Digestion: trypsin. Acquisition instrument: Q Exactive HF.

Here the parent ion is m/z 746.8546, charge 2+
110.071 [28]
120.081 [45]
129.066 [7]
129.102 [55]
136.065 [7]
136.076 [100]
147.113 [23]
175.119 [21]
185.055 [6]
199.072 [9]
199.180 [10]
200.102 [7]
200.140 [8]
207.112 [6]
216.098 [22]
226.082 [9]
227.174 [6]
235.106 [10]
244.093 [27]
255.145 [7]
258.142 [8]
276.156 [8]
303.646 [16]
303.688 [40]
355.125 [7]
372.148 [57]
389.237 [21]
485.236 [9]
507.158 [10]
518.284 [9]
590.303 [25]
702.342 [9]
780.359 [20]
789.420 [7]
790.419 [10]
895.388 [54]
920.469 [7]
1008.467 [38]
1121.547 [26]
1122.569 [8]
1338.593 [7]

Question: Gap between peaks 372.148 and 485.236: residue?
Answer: The spacing comes out at 113.088. That corresponds to leucine or isoleucine (L/I), residue mass 113.084.

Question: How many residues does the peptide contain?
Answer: Number of residues: 12.

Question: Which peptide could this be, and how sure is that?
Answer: NEQLIDMMELEK
Confidence: secure, 99%

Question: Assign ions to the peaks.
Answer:
  129.102 y1-H2O+
  147.113 y1+
  199.180 int LI-CO
  216.098 a2+
  226.082 b2-H2O+
  227.174 int LI
  244.093 b2+
  258.142 y2-H2O+
  276.156 y2+
  355.125 b3-NH3+
  372.148 b3+
  389.237 y3+
  485.236 b4+
  507.158 int DMME
  518.284 y4+
  780.359 y6+
  895.388 y7+
  1008.467 y8+
  1121.547 y9+

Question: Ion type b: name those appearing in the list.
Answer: b2, b3 and b4.

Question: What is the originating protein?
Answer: Magnesium transporter CorA family protein (IGS65_009190, A0AAX1K2B5), residues 165 to 176.

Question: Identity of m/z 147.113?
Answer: The peak at m/z 147.113 belongs to y1+, i.e. the last residue (K), charge 1+.

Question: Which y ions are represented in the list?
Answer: y1, y2, y3, y4, y6, y7, y8 and y9.